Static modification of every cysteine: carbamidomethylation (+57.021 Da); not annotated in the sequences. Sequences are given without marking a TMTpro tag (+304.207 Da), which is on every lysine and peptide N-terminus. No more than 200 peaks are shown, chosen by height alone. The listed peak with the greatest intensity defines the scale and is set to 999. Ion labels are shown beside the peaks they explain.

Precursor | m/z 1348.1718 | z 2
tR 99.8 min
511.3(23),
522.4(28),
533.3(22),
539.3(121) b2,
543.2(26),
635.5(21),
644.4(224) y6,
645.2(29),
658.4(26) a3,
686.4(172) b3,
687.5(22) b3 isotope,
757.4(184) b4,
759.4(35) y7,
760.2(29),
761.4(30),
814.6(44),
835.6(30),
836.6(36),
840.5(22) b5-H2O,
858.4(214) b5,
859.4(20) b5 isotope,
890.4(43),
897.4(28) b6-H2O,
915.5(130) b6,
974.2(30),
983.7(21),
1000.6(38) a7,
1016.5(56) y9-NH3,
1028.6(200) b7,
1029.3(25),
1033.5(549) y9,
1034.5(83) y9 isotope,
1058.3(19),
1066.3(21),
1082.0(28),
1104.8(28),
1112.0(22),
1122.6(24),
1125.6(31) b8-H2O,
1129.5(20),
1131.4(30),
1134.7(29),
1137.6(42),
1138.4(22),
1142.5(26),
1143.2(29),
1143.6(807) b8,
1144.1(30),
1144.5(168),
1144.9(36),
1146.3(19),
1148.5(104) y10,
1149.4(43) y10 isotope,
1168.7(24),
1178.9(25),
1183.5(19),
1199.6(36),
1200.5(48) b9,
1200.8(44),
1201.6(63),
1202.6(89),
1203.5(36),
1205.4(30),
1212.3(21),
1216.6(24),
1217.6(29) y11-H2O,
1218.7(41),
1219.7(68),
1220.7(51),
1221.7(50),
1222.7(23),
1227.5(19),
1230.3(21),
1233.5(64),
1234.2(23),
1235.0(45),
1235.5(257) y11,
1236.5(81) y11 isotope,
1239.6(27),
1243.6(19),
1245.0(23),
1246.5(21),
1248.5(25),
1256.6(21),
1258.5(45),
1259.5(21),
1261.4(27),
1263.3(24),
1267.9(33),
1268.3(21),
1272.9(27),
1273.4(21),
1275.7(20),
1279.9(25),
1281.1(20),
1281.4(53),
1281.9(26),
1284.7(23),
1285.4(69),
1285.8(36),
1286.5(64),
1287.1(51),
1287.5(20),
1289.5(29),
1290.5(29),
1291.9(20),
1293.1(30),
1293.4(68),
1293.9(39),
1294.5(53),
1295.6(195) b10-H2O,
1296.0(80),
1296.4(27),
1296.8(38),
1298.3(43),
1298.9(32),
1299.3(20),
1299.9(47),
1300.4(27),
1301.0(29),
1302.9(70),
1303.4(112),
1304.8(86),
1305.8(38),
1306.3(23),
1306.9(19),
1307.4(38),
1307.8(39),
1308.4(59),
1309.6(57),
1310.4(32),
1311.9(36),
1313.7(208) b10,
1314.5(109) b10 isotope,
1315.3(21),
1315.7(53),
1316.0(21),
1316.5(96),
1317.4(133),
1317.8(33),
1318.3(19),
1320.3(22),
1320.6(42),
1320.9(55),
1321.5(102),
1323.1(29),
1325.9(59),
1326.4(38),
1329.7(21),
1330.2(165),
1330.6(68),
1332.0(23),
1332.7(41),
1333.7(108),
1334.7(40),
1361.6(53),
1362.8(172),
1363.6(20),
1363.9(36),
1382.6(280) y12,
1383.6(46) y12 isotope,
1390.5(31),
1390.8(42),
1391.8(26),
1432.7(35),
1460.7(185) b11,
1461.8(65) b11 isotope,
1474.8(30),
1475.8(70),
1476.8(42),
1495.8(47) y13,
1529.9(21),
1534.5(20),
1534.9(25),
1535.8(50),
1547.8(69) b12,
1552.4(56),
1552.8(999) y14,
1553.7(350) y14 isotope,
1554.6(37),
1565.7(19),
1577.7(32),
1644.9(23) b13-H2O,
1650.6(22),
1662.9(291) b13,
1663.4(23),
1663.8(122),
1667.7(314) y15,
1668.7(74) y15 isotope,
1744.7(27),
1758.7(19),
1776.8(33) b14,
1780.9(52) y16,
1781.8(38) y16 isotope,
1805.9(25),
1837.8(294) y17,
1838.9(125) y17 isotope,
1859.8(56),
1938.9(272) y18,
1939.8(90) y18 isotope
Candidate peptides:
1) AYFATGIDGLFSDNCDTALLAR | 99%
Chemical formula: C113[13C]7H184N28[15N]2O38S; Calculated mass: 2694.3284 Da; Bonds covered: 15 of 21; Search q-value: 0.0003; Source protein: glycerophosphodiester phosphodiesterase (KY5_1352c, A0A291Q3N0); Protein positions: 366-387

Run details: This sample is of Streptomyces formicae origin. Conditions of this sample: material: whole-cell biomass; medium: SFM agar; time: 5 days growth. enzyme=trypsin. Instrument used: Orbitrap Eclipse. Fragmentation used: CID. MS2 resolution: low (0.5 m/z tolerance).